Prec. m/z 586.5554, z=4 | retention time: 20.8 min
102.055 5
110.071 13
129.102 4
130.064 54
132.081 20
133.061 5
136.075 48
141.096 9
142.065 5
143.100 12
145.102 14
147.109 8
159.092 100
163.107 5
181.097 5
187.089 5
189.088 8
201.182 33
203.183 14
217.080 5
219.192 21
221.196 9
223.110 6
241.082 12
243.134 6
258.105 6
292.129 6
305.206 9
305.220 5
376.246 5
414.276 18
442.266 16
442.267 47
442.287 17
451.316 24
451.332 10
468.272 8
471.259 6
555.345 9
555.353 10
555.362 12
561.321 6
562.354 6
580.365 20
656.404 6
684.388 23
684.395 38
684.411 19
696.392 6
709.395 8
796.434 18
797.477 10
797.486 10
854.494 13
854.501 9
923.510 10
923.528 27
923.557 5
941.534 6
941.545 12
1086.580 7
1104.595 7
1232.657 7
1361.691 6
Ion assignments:
mz,ion
451.316,y(1)
580.365,y(2)
709.395,y(3)
796.434,y(4)
442.267,b(1)
555.353,b(2)
684.395,b(3)
797.486,b(4)
854.501,b(5)
941.534,b(6)
1104.595,b(7)
1232.657,b(8)
1361.691,b(9)
562.354,y(2)-H2O
923.528,b(6)-H2O
1086.580,b(7)-H2O
414.276,a(1)
656.404,a(3)
217.080,int(SE)
243.134,int(LE)
258.105,int(QE)
292.129,int(YQ)
102.055,E immonium
110.071,H immonium
136.075,Y immonium
159.092,W immonium
Call: [iTRAQ8plex]-HLEIGSYQEWSEEK[iTRAQ8plex], probability 99%
Calculated mass: 2342.2004 Da
Explained intensity: 51%
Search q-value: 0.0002
Neutral mass: 2342.192 Da

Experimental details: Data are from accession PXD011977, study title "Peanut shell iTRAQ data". Taxonomy: Arachis hypogaea. Recorded for this sample: run type: fraction series; material: shell; extract: high-pH reversed-phase peptide fraction; itraq channels: mixed treatment conditions. Enzyme: trypsin. Which instrument? TripleTOF 5600.